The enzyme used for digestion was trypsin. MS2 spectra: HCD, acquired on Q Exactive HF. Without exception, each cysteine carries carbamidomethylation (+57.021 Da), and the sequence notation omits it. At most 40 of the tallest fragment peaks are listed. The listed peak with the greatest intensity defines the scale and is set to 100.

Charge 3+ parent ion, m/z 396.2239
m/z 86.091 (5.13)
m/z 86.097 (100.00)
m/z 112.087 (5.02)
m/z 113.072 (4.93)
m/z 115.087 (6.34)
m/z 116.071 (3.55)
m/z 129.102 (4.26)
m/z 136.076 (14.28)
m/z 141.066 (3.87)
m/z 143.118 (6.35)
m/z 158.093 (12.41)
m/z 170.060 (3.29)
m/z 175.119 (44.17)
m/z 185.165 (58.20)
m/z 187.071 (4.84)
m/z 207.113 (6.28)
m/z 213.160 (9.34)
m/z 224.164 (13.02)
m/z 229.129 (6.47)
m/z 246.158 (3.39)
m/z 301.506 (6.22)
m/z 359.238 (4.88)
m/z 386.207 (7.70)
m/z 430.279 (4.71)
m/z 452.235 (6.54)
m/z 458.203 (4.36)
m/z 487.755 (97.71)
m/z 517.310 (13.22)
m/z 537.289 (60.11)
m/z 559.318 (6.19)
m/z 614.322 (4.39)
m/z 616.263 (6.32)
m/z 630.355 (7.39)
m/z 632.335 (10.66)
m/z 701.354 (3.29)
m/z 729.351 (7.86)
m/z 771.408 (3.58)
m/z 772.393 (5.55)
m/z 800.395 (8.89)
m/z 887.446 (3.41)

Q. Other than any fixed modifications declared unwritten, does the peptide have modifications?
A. The answer is no.

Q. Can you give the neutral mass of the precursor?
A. The calculation (m/z − 1.00728) × 3 returns 1185.650 Da.

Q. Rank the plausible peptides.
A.
  LVADRDSALAR, probability 99%

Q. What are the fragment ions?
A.
175.12: y1
246.16: y2
359.24: y3
430.28: y4
517.31: y5
632.34: y6
452.24: y8++
487.76: y9++
537.29: y10++
213.16: b2
158.09: y1-NH3
229.13: y2-NH3
614.32: y6-H2O
771.41: y7-NH3
386.21: y7-NH3++
185.17: a2
187.07: int. AD
458.20: int. ADRD
86.10: Imm-L/I
112.09: Imm-R-NH3